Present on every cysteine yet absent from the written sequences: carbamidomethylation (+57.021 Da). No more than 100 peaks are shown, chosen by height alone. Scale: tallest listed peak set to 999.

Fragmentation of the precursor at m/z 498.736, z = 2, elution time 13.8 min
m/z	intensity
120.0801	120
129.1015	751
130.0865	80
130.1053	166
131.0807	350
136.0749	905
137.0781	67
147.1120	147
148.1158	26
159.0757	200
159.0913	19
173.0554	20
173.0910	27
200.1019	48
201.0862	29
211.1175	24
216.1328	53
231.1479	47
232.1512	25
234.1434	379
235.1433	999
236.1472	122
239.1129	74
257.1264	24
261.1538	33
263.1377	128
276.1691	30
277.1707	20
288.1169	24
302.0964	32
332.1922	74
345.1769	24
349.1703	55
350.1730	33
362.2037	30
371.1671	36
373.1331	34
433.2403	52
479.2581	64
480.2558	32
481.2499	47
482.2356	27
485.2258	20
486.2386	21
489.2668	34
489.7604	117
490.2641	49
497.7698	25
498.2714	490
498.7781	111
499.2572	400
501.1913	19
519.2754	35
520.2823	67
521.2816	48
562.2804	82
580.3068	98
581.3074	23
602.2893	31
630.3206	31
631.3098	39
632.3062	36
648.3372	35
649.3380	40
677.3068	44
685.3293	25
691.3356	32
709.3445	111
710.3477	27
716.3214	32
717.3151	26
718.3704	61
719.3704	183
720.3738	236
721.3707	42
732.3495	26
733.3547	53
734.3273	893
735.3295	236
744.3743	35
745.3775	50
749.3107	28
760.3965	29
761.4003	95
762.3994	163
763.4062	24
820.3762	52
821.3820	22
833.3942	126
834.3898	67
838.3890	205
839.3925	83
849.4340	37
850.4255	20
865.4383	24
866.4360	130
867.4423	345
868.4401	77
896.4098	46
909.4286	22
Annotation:
147.1120,y1+
332.1922,y3+
479.2581,y4+
580.3068,y5+
709.3445,y6+
838.3890,y7+
909.4286,y8+
159.0757,b2+
288.1169,b3+
129.1015,y1-H2O+
130.0865,y1-NH3+
691.3356,y6-H2O+
820.3762,y7-H2O+
131.0807,a2+
120.0801,immonium F
130.1053,y1-H2O+ M+1
148.1158,y1+ M+1
581.3074,y5+ M+1
710.3477,y6+ M+1
821.3820,y7-H2O+ M+1
839.3925,y7+ M+1
ID: SAEETFGQK
ID confidence: secure, 99%
Modifications: none
Formula: C42H65N11O17
Intensity explained: 24%
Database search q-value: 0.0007
Protein: LUC7 related splicing factor homolog (CELE_Y119D3B.12, H2L0S8)
Neutral mass: 995.457 Da
Stretches of unproven order: G7-Q8

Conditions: The material is from Caenorhabditis elegans. Sample conditions: material: embryos; treatment: heat stress (26 °C); extract: GFP-Trap immunoprecipitation. The enzyme used for digestion was trypsin. The fragmentation method was HCD, and the measurements were made on Orbitrap Exploris 480.